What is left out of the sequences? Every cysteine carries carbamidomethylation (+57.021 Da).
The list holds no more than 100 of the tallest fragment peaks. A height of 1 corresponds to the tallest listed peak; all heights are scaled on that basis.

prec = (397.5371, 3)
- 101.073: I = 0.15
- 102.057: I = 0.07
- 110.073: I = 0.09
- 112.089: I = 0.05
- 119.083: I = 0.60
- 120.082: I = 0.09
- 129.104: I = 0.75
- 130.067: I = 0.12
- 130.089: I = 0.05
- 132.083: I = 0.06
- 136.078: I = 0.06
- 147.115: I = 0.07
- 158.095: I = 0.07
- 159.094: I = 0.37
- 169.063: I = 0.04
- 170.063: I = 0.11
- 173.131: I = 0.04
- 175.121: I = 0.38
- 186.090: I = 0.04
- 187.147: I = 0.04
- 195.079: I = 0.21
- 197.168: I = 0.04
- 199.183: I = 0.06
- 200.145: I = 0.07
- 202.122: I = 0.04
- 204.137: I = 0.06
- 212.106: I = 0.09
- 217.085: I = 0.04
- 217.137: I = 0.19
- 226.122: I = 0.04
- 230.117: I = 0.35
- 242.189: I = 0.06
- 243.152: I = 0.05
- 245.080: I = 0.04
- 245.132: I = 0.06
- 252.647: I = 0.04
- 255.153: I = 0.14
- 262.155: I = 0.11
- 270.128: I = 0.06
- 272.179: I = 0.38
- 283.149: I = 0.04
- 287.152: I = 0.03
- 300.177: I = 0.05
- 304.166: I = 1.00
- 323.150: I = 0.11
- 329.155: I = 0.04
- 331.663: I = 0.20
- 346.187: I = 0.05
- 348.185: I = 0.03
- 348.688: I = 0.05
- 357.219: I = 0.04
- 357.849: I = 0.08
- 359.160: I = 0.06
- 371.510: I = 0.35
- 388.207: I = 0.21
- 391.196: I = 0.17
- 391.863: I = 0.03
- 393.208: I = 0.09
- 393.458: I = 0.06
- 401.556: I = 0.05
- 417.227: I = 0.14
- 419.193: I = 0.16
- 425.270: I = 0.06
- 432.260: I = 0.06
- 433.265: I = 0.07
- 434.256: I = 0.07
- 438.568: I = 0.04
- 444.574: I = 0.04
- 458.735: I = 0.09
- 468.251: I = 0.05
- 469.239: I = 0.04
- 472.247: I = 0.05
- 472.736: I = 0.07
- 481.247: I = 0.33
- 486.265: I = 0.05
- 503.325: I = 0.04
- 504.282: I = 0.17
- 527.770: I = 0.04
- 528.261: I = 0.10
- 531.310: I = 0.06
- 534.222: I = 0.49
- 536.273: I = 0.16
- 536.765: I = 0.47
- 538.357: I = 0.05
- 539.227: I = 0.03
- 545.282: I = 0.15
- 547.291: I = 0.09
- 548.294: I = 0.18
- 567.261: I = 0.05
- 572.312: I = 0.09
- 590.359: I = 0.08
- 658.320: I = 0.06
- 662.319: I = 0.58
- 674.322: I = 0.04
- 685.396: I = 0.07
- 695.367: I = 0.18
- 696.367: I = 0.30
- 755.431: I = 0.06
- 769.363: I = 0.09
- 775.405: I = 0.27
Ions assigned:
m/z 175.121: y1
m/z 304.166: y2
m/z 419.193: y3
m/z 534.222: y4
m/z 662.319: y5
m/z 331.663: y5++
m/z 775.405: y6
m/z 388.207: y6++
m/z 481.247: y7++
m/z 545.282: y8++
m/z 230.117: b2
m/z 158.095: y1-NH3
m/z 323.150: y5-NH3++
m/z 472.736: y7-NH3++
m/z 536.273: y8-H2O++
m/z 536.765: y8-NH3++
m/z 212.106: b2-H2O
m/z 202.122: a2
m/z 391.863: parent-NH3+++
m/z 217.085: internal DE-CO
m/z 242.189: internal LK
m/z 245.080: internal DE
m/z 272.179: internal WL-CO
m/z 300.177: internal WL
m/z 357.219: internal LKD
m/z 359.160: internal KDD
m/z 472.247: internal LKDD
m/z 101.073: imm Q
m/z 102.057: imm E
m/z 112.089: imm R-NH3
m/z 159.094: imm W
Plausible peptides:
#1 TQWLKDDER, probability 99%
Theoretical neutral mass: 1189.5728 Da | Precursor mass error: +14.0 ppm | Intensity explained: 49% | Backbone bonds with an ion: 8 of 8 | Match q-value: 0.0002 | Precursor neutral mass: 1189.589 Da

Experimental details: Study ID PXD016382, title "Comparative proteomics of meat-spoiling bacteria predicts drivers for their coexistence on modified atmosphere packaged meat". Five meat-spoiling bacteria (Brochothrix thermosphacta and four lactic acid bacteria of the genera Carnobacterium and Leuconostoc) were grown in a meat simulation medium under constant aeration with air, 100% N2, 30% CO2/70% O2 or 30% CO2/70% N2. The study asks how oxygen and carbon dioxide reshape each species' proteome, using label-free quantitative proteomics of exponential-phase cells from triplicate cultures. Sample details: material: bacterial cells; medium: meat simulation medium; time: exponential growth phase. Enzyme used for proteolysis: trypsin. Mass spectrometer: Q Exactive HF-X. Fragmentation method: HCD.